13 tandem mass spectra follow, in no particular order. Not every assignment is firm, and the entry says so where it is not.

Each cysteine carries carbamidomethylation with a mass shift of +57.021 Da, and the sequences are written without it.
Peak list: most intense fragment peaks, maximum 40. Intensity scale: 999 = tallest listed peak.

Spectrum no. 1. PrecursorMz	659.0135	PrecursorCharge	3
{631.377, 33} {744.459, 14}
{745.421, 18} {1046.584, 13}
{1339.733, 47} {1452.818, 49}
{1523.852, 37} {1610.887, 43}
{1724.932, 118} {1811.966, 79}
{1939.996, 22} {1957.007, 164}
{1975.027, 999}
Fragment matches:
ion	m/z
y4	631.377
y5	744.459
y8	1046.584
y11	1339.733
y12	1452.818
y13	1523.852
y14	1610.887
y15	1724.932
y16	1811.966
parent	1975.027
Ranked matches:
1. YSNSALGHVNSTIK[hydroxyisobutyryl]ELR: 85%
Formula: C85H139N25O29

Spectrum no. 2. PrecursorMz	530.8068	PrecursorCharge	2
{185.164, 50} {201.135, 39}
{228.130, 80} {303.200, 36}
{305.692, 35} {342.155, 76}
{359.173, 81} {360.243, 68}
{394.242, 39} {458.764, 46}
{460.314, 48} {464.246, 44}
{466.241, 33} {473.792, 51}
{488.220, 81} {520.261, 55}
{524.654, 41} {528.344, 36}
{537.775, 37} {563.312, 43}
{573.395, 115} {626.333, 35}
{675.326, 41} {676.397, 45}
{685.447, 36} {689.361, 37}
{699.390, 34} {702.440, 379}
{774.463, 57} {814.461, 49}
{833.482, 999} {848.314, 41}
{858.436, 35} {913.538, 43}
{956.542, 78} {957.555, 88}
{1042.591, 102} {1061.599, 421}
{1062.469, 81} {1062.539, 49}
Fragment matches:
ion	m/z
b2	228.130
b3-NH3	342.155
b3	359.173
y3	460.314
y7++	473.792
b4	488.220
y4	573.395
y5	702.440
y6	833.482
Ranked matches:
1. NLMEIVK[hydroxyisobutyryl]K: 70%
2. NLMEIVKK[hydroxyisobutyryl]: 20%
The site of the modification is ambiguous.

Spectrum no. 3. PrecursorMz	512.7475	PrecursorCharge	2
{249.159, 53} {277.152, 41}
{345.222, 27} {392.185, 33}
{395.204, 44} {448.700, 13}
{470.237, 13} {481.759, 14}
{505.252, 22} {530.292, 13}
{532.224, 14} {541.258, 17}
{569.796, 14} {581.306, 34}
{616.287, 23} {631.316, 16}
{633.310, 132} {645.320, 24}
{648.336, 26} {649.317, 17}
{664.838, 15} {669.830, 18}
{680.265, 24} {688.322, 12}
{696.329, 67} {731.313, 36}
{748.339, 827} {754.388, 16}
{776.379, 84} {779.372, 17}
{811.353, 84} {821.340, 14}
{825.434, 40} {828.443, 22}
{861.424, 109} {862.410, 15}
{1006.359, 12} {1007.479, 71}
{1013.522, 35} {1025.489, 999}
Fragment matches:
ion	m/z
a2	249.159
b2	277.152
y3	345.222
b3	392.185
y4	505.252
y5-NH3	616.287
y5	633.310
b5	680.265
y6-NH3	731.313
y6	748.339
y7	861.424
Ranked matches:
1. YIDQCAVR: 99%
Formula: C43H69N13O14S

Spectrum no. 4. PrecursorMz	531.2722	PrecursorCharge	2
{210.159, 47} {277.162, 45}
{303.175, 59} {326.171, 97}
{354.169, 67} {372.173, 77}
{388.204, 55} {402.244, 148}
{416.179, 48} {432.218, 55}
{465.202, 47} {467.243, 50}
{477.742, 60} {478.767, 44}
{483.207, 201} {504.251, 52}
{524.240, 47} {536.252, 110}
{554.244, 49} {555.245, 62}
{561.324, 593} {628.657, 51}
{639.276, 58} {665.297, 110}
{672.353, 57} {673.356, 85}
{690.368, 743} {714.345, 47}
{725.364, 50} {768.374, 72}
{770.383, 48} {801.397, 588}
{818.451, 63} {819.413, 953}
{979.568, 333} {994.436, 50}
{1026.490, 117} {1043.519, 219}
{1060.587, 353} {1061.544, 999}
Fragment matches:
ion	m/z
b3-H2O	354.169
b3	372.173
b4-H2O	483.207
b5-H2O	554.244
y4	561.324
y5-H2O	672.353
y5	690.368
b6-H2O	768.374
y6-H2O	801.397
y6	819.413
Ranked matches:
1. ELEEAK[hydroxyisobutyryl]EK: 35%

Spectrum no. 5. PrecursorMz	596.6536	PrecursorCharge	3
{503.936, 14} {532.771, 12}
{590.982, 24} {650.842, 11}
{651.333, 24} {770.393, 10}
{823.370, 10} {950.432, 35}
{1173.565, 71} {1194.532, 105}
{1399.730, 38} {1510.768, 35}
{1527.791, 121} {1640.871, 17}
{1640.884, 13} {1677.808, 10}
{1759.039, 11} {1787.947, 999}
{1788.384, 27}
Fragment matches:
ion	m/z
b10++	532.771
parent-NH3+++	590.982
y11++	650.842
y12	1399.730
y13	1527.791
y14	1640.871
parent	1787.947
Ranked matches:
1. FLQVHASSGHK[hydroxyisobutyryl]YSLK: 25%
2. FLQVHASSGHKYSLK[hydroxyisobutyryl]: 10%
The site of the modification is ambiguous.

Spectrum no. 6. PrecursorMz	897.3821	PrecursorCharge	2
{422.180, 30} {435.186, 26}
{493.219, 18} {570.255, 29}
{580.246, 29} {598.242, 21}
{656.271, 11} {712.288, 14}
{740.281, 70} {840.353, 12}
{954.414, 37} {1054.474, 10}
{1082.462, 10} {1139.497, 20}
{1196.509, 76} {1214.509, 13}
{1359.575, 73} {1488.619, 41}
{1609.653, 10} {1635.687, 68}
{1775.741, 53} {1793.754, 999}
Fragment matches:
ion	m/z
y3	422.180
b4	435.186
y4	493.219
y9++	570.255
y5	580.246
b5	598.242
b7	712.288
y6	740.281
b8	840.353
y7	954.414
b9	1054.474
y8	1082.462
y9	1139.497
y10	1196.509
b10	1214.509
y11	1359.575
y12	1488.619
y13	1635.687
parent	1793.754
Ranked matches:
1. SAFEYGGQK[hydroxyisobutyryl]CSACSR: 90%
Formula: C73H112N22O27S2

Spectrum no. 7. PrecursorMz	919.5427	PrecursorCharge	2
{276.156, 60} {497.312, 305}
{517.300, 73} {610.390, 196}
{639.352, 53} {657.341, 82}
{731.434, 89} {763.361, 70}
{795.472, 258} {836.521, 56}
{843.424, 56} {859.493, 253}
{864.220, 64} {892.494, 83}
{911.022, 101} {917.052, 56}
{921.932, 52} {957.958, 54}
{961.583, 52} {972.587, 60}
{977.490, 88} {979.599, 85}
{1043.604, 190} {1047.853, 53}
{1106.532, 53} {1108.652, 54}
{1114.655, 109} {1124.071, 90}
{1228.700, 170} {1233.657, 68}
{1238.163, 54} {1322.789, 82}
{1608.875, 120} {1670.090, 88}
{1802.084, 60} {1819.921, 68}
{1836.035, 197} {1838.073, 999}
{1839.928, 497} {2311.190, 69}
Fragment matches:
ion	m/z
y2	276.156
b6	497.312
y5	517.300
b7	610.390
y6	731.434
b9	795.472
y7	859.493
parent-NH3++	911.022
b11-H2O	961.583
y8	972.587
b11	979.599
y9	1043.604
y10	1114.655
y11	1228.700
parent	1838.073
Ranked matches:
1. LAAVAAINAAIQK[hydroxyisobutyryl]GIAEK: 90%
Formula: C82H144N22O25

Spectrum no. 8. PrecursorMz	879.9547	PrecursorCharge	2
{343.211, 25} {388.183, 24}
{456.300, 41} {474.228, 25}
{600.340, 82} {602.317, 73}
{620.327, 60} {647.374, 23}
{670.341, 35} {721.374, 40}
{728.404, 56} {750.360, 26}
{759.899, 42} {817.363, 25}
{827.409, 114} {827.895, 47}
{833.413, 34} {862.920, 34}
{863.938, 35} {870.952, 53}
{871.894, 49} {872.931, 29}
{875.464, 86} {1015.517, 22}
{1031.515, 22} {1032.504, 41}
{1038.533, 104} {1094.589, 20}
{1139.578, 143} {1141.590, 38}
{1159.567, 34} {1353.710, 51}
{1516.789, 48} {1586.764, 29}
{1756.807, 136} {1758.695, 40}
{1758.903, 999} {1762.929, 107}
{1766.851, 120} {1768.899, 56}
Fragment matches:
ion	m/z
y3	343.211
b3-H2O	388.183
y4	456.300
y6	600.340
b4-H2O	602.317
b4	620.327
b5	721.374
y7	728.404
parent-H2O++	870.952
y8	875.464
b7	1031.515
y9	1038.533
y10	1139.578
b8	1159.567
y11	1353.710
y12	1516.789
parent	1758.903
Ranked matches:
1. EIYK[hydroxyisobutyryl]TYFQGSLPAR: 90%
Formula: C82H123N19O24

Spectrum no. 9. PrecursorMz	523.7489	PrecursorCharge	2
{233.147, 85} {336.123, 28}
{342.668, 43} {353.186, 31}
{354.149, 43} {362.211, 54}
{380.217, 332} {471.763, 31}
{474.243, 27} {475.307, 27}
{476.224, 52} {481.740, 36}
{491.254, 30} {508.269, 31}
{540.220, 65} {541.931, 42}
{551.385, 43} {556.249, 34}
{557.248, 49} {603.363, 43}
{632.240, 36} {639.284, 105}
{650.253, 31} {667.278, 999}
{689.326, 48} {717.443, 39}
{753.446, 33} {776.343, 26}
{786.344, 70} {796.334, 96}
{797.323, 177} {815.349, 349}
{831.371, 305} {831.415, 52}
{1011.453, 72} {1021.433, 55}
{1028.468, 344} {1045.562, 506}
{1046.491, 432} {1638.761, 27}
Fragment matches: none made
Ranked matches: no peptide assigned

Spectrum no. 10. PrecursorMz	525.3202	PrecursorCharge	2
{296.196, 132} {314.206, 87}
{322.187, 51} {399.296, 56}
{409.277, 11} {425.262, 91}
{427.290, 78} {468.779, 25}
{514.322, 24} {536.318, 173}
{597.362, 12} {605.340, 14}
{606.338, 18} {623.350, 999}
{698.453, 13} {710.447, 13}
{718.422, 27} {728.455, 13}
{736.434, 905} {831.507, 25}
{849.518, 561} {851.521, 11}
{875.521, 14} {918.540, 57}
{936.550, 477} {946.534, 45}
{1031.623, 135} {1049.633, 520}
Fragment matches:
ion	m/z
b3-H2O	296.196
b3	314.206
y2	322.187
a4	399.296
b4-H2O	409.277
y6++	425.262
b4	427.290
y7++	468.779
b5	514.322
y3	536.318
y4-H2O	605.340
y4	623.350
b6-H2O	710.447
y5-H2O	718.422
b6	728.455
y5	736.434
y6-H2O	831.507
y6	849.518
b7	875.521
y7-H2O	918.540
y7	936.550
parent	1049.633
Ranked matches:
1. LSLLSK[hydroxyisobutyryl]FR: 45%
2. ISLLSK[hydroxyisobutyryl]FR: 45%
Leucine and isoleucine cannot be told apart here.

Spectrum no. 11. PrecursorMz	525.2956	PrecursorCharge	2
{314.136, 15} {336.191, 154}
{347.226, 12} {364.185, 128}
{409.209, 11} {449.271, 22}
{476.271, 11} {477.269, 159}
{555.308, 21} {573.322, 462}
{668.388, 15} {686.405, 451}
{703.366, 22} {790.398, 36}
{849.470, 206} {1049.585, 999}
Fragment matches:
ion	m/z
internal PES	314.136
a2	336.191
y3	347.226
b2	364.185
a3	449.271
y4	476.271
b3	477.269
y5-H2O	555.308
y5	573.322
y6-H2O	668.388
y6	686.405
b5	703.366
b6	790.398
y7	849.470
parent	1049.585
Ranked matches:
1. K[Lactyl]YLPESLK: 75%

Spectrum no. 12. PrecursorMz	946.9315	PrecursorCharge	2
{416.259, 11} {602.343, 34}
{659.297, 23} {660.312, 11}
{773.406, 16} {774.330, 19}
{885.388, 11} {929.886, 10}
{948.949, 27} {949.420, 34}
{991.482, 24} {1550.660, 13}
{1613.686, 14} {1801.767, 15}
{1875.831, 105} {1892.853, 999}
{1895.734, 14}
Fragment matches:
ion	m/z
y3	416.259
y4	602.343
b5	659.297
y6	773.406
b6	774.330
y8	991.482
parent	1892.853
Ranked matches:
1. NK[hydroxyisobutyryl]SNEDQSMGNWQIR: 35%

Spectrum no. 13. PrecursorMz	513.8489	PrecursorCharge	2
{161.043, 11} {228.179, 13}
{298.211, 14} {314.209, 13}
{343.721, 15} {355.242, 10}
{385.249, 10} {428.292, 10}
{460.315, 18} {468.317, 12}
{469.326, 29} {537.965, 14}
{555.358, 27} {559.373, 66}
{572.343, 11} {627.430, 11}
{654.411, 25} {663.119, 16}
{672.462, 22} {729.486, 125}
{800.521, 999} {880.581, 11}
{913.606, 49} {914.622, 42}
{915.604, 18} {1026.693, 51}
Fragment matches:
ion	m/z
b3	298.211
internal VK[hydroxyisobutyryl]	314.209
y3	460.315
b5	468.317
y4	559.373
y5	672.462
y6	729.486
y7	800.521
b8	880.581
y8	913.606
parent	1026.693
Ranked matches:
1. IIAGLVK[hydroxyisobutyryl]VK: 85%
Formula: C49H91N11O12

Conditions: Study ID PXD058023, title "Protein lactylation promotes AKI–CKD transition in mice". The material is from Mus musculus. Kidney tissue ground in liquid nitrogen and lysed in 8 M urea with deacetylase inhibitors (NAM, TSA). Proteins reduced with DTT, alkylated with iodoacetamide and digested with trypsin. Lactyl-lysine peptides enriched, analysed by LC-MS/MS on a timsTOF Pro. Cleavage enzyme: trypsin. Data acquired on timsTOF Pro. Multiply charged fragments may be listed at their singly charged m/z, since the data were charge-deconvoluted.